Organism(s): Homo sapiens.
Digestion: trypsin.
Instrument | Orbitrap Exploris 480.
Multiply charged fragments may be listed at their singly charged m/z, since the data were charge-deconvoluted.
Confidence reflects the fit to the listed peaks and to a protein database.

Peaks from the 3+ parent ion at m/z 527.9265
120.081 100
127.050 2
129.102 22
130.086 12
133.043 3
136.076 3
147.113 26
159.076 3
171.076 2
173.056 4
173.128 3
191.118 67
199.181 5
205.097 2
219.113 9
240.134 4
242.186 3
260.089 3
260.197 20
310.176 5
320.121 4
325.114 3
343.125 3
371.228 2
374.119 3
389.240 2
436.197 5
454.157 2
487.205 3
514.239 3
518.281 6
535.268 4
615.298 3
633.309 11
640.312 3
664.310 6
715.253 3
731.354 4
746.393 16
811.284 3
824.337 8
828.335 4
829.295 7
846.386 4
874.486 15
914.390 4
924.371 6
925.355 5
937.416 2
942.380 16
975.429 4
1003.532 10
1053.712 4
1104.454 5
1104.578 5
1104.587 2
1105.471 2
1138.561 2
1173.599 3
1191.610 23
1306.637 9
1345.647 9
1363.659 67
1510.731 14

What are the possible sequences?
AFGN[Deamidated]STEKLDEELK
Certainty: 0.99
Not ruled out: n/a

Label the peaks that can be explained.
120.08,Imm-F
129.10,y1-H2O
130.09,y1-NH3
147.11,y1
173.06,internal-GN[Deamidated]
191.12,a2
205.10,internal-FG
219.11,b2
242.19,y2-H2O
260.09,internal-GN[Deamidated]S
260.20,y2
371.23,y3-H2O
374.12,internal-DEE
389.24,y3
487.21,internal-LDEE
518.28,y4
615.30,y5-H2O
633.31,y5
746.39,y6
874.49,y7
1003.53,y8
1104.58,y9
1173.60,y10-H2O
1191.61,y10
1306.64,y11
1345.65,y12-H2O
1363.66,y12
1510.73,y13

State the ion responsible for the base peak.
At m/z 120.081: Imm-F, corresponding to the immonium ion of phenylalanine.

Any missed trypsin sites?
The sequence shows 1: after K8.